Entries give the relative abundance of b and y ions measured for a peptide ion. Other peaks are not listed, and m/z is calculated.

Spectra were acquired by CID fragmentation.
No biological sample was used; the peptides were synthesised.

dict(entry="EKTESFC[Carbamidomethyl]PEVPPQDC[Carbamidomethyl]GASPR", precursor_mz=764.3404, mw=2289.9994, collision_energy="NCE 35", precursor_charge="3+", MZ=np.array([359.20, 487.26, 494.22, 542.75, 554.73, 592.28, 604.27, 647.29, 652.79, 656.80, 701.32, 705.33, 722.34, 785.34, 882.37, 902.88, 966.91, 987.43, 1010.42, 1017.44, 1084.48, 1108.46, 1207.53]), y=np.array([20, 10, 30, 999, 10, 30, 70, 30, 10, 10, 20, 120, 30, 30, 40, 10, 20, 40, 10, 10, 190, 20, 250]), ion=["y3", "y5", "y9²⁺", "y10²⁺", "b9²⁺", "y11²⁺", "b10²⁺", "y6", "b11²⁺", "y12²⁺", "b12²⁺", "y13²⁺", "b6", "y14²⁺", "b7", "b15²⁺", "y17²⁺", "y9", "b18²⁺", "y18²⁺", "y10", "b9", "b10"])

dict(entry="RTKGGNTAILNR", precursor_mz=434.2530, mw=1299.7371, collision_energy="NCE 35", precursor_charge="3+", MZ=np.array([175.12, 258.16, 289.16, 307.67, 344.21, 358.20, 386.25, 393.71, 402.25, 429.74, 443.27, 450.26, 500.29, 506.80, 515.33, 563.82, 586.37, 614.34, 687.41, 786.42]), y=np.array([59, 59, 137, 98, 78, 39, 157, 157, 744, 20, 39, 98, 59, 39, 999, 39, 450, 98, 78, 39]), ion=["y1", "b2", "y2", "b6²⁺", "y6²⁺", "b7²⁺", "b3", "b8²⁺", "y3", "y8²⁺", "b4", "b9²⁺", "b5", "b10²⁺", "y4", "b11²⁺", "y5", "b6", "y6", "b8"])

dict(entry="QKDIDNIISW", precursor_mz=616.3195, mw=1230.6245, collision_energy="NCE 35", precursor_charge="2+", MZ=np.array([205.10, 372.19, 405.21, 414.22, 485.27, 514.27, 518.30, 600.30, 632.34, 714.34, 747.37, 827.43, 975.48, 1027.54]), y=np.array([425, 21, 213, 21, 128, 383, 42, 106, 42, 64, 64, 595, 21, 999]), ion=["y1", "b3", "y3", "b7²⁺", "b4", "b9²⁺", "y4", "b5", "y5", "b6", "y6", "b7", "y8", "b9"])

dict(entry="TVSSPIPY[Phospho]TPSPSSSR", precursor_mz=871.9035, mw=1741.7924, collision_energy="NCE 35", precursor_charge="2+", MZ=np.array([349.18, 375.19, 436.22, 472.24, 531.22, 533.27, 579.74, 585.32, 636.29, 684.81, 717.35, 728.33, 771.85, 818.40, 821.38, 925.41, 1026.45, 1061.43, 1158.48, 1210.54, 1271.57, 1368.62]), y=np.array([10, 30, 10, 230, 30, 60, 220, 90, 20, 90, 80, 210, 140, 90, 20, 20, 30, 20, 999, 30, 20, 90]), ion=["y3", "b4", "y4", "b5", "y9²⁺", "y5", "y10²⁺", "b6", "y11²⁺", "y12²⁺", "y7", "y13²⁺", "y14²⁺", "y8", "y15²⁺", "b8", "b9", "y9", "y10", "b11", "y11", "y12"])

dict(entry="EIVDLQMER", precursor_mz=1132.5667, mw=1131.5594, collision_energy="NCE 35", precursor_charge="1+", MZ=np.array([457.23, 563.26, 676.34, 698.37, 791.37, 829.41, 958.46, 1003.52]), y=np.array([10, 30, 999, 10, 40, 30, 20, 130]), ion=["b4", "y4", "y5", "b6", "y6", "b7", "b8", "y8"])

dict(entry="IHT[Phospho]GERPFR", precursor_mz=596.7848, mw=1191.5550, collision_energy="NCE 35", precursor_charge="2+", MZ=np.array([175.12, 245.10, 251.15, 288.17, 309.62, 322.19, 381.21, 419.24, 432.16, 436.19, 471.71, 489.19, 509.73, 540.24, 575.34, 618.23, 704.38, 761.41, 774.33, 942.42, 1018.45]), y=np.array([90, 30, 509, 40, 50, 60, 210, 699, 470, 40, 290, 70, 60, 320, 709, 180, 30, 999, 410, 480, 80]), ion=["y1", "b4²⁺", "b2", "y4²⁺", "b5²⁺", "y2", "y6²⁺", "y3", "b3", "b7²⁺", "y7²⁺", "b4", "b8²⁺", "y8²⁺", "y4", "b5", "y5", "y6", "b6", "y7", "b8"])

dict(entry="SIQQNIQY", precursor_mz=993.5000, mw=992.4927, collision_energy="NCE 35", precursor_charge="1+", MZ=np.array([310.14, 329.18, 423.22, 457.24, 537.27, 571.28, 665.33, 684.37, 793.38, 812.43]), y=np.array([10, 20, 10, 30, 80, 170, 100, 999, 190, 360]), ion=["y2", "b3", "y3", "b4", "y4", "b5", "y5", "b6", "y6", "b7"])

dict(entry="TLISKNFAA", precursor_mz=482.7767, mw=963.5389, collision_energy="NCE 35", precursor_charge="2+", MZ=np.array([161.09, 215.14, 328.22, 329.20, 375.71, 402.73, 415.26, 432.25, 438.25, 543.35, 550.30, 637.33, 750.41, 804.46, 875.50]), y=np.array([10, 430, 140, 30, 160, 20, 50, 20, 480, 10, 40, 400, 999, 60, 40]), ion=["y2", "b2", "b3", "b6²⁺", "y7²⁺", "b7²⁺", "b4", "y8²⁺", "b8²⁺", "b5", "y5", "y6", "y7", "b7", "b8"])

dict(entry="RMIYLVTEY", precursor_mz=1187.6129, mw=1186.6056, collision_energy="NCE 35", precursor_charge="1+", MZ=np.array([401.23, 564.30, 677.38, 776.45, 877.50, 1006.54]), y=np.array([20, 70, 120, 120, 140, 999]), ion=["b3", "b4", "b5", "b6", "b7", "b8"])

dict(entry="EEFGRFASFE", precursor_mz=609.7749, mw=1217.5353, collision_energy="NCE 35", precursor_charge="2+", MZ=np.array([259.09, 295.13, 382.16, 383.68, 406.16, 453.20, 463.18, 480.73, 536.25, 545.25, 600.27, 619.28, 756.37, 766.35, 813.39, 837.39, 924.42, 960.46, 1071.49, 1089.50]), y=np.array([143, 928, 714, 214, 71, 285, 143, 714, 999, 143, 999, 143, 143, 143, 571, 714, 500, 571, 357, 143]), ion=["b2", "y2", "y3", "b6²⁺", "b3", "y4", "b4", "y8²⁺", "b9²⁺", "y9²⁺", "y5", "b5", "y6", "b6", "y7", "b7", "b8", "y8", "b9", "y9"])